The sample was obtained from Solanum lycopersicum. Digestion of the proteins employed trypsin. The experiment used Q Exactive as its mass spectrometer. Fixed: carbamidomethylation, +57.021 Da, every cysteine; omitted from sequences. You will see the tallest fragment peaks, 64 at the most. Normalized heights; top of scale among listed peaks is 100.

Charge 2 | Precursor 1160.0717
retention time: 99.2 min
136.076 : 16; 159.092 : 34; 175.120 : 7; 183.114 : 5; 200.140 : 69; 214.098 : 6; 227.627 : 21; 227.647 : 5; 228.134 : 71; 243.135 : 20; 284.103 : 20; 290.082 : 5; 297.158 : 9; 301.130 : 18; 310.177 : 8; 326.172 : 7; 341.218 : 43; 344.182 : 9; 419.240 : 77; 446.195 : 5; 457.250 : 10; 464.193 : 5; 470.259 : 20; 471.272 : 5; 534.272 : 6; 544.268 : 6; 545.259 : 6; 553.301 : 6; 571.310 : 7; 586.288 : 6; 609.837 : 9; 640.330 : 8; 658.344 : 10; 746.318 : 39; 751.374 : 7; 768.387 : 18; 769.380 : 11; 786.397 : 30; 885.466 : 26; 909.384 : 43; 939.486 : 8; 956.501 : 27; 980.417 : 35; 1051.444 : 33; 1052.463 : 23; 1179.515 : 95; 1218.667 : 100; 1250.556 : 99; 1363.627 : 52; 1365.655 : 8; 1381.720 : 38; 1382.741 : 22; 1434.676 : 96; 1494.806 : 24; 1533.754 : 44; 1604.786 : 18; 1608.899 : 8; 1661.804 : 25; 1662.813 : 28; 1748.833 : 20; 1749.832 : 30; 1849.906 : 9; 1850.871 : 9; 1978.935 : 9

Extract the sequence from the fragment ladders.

Precursor m/z 1160.0717, charge 2+, neutral mass 2318.129 Da.

From the C-terminus, the y series, with water plus one proton (19.018) as its origin:
y2 310.177: +291.159 = a gap that could be K + Y
y3 457.250: +147.073 = F
y4 586.288: +129.038 = E
y5 746.318: +160.030 = C(+57.02)
y6 909.384: +163.066 = Y
y7 980.417: +71.033 = A
y8 1051.444: +71.027 = A
y? 1179.515: +128.071 = a gap that could be Q, or A + G
y? 1250.556: +71.041 = A
y? 1363.627: +113.071 = L/I
y? 1434.676: +71.049 = A
y? 1533.754: +99.078 = V
y? 1604.786: +71.032 = A
y? 1661.804: +57.018 = G
y? 1748.833: +87.029 = S
y? 1978.935: +230.102 = a gap that could be E + T, or M + V
The last y ion falls 340.20 short of MH+, which corresponds to an unassigned stretch

In the b series, reading runs from the N-terminus and begins at a proton (1.007):
b2 228.134: +227.127 = a gap that could be A + R, or L/I + N, or Q + V
b3 341.218: +113.084 = L/I
b4 470.259: +129.041 = E
b5 571.310: +101.051 = T
b6 658.344: +87.034 = S
b? 786.397: +128.053 = a gap that could be Q, or A + G
b? 885.466: +99.069 = V
b? 956.501: +71.035 = A

Reading, N- to C-terminus: {227.127}LETSGAVALA{128.071}AAYCEF{291.159} (unresolved stretches are given as masses). L is written for L/I.

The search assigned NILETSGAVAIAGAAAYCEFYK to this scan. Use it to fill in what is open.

227.127 Da is NI, whose residues add up to 227.127.
128.071 Da is GA, whose residues add up to 128.059.
291.159 Da is YK, whose residues add up to 291.158.
Its calculated mass is 2318.125 Da, and the precursor gives 2318.129.

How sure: firm
Explained peaks:
y2	310.177
y3	457.250
y4	586.288
y5	746.318
y6	909.384
y7	980.417
y8	1051.444
y10	1179.515
y11	1250.556
y12	1363.627
y13	1434.676
y14	1533.754
y15	1604.786
y16	1661.804
y17	1748.833
y18	1849.906
y19	1978.935
b2	228.134
b3	341.218
b4	470.259
b5	571.310
b6	658.344
b8	786.397
b9	885.466
b10	956.501
b5-H2O	553.301
b6-H2O	640.330
b8-H2O	768.387
b8-NH3	769.380
b10-NH3	939.486
a2	200.140
internal-LE	243.135
internal-CE	290.082
internal-LET-H2O	326.172
internal-LET	344.182
imm Y	136.076
y16 iso1	1662.813
y17 iso1	1749.832